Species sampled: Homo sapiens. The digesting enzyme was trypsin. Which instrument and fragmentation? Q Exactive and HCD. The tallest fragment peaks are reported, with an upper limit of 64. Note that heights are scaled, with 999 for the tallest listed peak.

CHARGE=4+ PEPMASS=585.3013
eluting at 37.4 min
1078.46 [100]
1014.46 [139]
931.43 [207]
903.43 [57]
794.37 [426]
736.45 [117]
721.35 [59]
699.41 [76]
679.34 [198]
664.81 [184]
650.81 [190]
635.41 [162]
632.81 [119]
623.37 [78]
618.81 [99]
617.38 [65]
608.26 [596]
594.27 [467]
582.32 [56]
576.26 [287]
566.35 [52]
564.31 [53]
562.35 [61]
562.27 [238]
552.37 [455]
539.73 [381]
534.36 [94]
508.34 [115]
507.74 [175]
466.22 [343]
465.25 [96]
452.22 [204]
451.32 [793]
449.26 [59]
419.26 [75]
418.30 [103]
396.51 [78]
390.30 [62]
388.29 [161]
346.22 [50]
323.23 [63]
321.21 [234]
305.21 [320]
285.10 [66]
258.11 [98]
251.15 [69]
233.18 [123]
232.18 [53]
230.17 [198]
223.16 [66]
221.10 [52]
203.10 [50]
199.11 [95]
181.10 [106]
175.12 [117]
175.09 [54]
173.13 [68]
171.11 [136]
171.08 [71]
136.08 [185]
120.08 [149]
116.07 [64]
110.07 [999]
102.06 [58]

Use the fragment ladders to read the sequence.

Precursor m/z = 585.3013, charge = 4+, neutral mass = 2337.176 Da.

Start at 19.018 (water plus a proton) and follow the y series from the C-terminus:
y1 451.32: +432.30 = K(+304.21)
y2 552.37: +101.05 = T
y3 699.41: +147.04 = M(+15.99)
Delta mass, final y ion to intact peptide (MH+): 1638.77 = a gap, left open

The b series is read from the N-terminus and starts from a proton (1.007):
b1 465.25: +464.24 = C(+57.02) with the terminal +304.21
b2 564.31: +99.06 = V
b3 679.34: +115.03 = D
b4 794.37: +115.03 = D
b5 931.43: +137.06 = H
b6 1078.46: +147.03 = M(+15.99)

The complement of y 699.41 lies 561.32 from b 1078.46: a gap, left open

Together the steps give [+304.2071]-C[+57.0215]VDDHM[+15.9949][561.32]M[+15.9949]TK[+304.2071], with each open stretch written as its mass.

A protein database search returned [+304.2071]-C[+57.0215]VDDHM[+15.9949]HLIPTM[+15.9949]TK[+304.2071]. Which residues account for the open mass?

561.32: HLIPT, 561.327 by calculation
Whole peptide: calculated 2337.178 Da, measured 2337.176.

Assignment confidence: 99%
What each peak is: y1 at 451.32, y2 at 552.37, y3 at 699.41, y5++ at 449.26, b1 at 465.25, b2 at 564.31, b3 at 679.34, b4 at 794.37, b5 at 931.43, b5++ at 466.22, b6 at 1078.46, b6++ at 539.73, b7++ at 608.26, b8++ at 664.81, b9++ at 721.35, y2-H2O at 534.36, y3-CH4SO at 635.41, y4-CH4SO at 736.45, b6-CH4SO at 1014.46, a5 at 903.43, internal PT-CO at 171.11, internal PT-H2O at 181.10, internal PT at 199.11, internal HL-CO at 223.16, internal HL at 251.15, internal HM[+15.9949] at 285.10, imm H at 110.07, intact tag at 305.21